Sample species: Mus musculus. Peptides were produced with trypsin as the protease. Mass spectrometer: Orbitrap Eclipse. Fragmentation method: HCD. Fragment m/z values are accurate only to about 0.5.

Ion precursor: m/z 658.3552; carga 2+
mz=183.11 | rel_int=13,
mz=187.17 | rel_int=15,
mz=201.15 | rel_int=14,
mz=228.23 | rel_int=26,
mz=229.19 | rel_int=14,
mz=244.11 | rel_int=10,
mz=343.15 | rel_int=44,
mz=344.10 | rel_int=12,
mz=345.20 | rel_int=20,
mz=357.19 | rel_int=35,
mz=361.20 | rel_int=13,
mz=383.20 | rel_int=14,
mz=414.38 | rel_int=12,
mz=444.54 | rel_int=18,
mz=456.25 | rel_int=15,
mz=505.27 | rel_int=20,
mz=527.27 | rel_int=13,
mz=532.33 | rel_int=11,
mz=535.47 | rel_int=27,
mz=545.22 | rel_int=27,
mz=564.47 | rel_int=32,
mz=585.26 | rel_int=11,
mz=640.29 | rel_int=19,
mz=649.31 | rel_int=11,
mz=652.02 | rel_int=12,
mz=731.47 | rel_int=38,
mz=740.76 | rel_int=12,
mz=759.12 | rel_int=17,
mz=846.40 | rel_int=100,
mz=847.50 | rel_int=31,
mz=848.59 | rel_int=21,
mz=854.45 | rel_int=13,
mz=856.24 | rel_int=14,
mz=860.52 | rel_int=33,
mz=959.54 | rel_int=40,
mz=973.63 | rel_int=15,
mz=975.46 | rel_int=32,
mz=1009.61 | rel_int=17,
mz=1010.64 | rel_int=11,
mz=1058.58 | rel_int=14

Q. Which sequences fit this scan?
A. {"LDQLDWTVGLR": "secure, 99%"}

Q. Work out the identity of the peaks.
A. 201.15 [a2], 345.20 [y3], 357.19 [b3], 535.47 [y9-H2O++], 545.22 [y5], 585.26 [b5], 649.31 [prec-H2O++], 731.47 [y6], 846.40 [y7], 847.50 [y7 isotope], 854.45 [b7-H2O], 959.54 [y8]

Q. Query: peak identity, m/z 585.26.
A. Ion: b5. m/z: 585.26. Corresponds to the first 5 residues (LDQLD), charge 1+.